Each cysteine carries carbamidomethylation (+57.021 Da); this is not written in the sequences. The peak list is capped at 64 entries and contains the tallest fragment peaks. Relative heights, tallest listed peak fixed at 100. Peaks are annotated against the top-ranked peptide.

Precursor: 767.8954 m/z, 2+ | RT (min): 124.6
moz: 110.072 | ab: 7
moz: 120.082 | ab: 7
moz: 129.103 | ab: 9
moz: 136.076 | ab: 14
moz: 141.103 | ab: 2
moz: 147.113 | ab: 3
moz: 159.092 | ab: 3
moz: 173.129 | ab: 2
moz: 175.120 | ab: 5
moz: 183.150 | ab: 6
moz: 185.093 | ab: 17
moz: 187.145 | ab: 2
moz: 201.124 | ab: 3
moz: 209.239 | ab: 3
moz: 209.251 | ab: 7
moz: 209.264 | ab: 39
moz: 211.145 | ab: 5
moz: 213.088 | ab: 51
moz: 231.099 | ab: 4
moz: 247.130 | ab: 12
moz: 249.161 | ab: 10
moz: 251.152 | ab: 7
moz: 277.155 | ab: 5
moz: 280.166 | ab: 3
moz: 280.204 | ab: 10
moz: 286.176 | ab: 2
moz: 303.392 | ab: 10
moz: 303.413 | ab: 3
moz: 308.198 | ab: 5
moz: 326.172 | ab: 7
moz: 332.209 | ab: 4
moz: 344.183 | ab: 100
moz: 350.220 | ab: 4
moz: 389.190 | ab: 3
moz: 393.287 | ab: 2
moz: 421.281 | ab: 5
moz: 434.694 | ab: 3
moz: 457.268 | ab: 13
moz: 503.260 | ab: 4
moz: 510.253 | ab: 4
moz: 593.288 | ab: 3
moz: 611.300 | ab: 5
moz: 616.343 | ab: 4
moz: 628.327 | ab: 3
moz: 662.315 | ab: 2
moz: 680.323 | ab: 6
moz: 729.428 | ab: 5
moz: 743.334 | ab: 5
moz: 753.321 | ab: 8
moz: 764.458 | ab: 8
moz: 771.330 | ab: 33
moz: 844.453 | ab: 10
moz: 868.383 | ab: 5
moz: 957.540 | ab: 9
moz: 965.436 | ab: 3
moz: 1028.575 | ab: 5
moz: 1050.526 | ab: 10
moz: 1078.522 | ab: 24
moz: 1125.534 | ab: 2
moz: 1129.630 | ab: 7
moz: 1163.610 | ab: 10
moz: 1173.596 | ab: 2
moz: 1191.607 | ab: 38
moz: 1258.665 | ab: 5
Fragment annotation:
247.130  y2 +DL
344.183  y3 +P
457.268  y4 +L
764.458  y7 +PPI
251.152  b2 +HL
350.220  b3 +V
510.253  b4 +C
611.300  b5 +T
771.330  b6 +C
868.383  b7 +P
434.694  b7++
965.436  b8 +P
1078.522  b9 +I
1191.607  b10 +L
326.172  y3-H2O
332.209  b3-H2O
593.288  b5-H2O
753.321  b6-H2O
1173.596  b10-H2O
743.334  a6
1050.526  a9
1163.610  a10
183.150  internal PI-CO
185.093  internal PD-CO
211.145  internal PI
213.088  internal PD
308.198  internal PPI
421.281  internal PPIL
110.072  Imm-H
Peptide call: HLVCTCPPILPDL
Assignment confidence: 99%
Mods: only the fixed ones | Precursor mass error: +5.1 ppm | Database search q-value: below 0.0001 | Observed mass: 1533.776 Da | Order not fixed by the main ion series: H1-L2, D12-L13

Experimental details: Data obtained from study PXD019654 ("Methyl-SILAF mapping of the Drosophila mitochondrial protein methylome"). The material is from Drosophila melanogaster. Enzyme: trypsin. Fragmentation: HCD.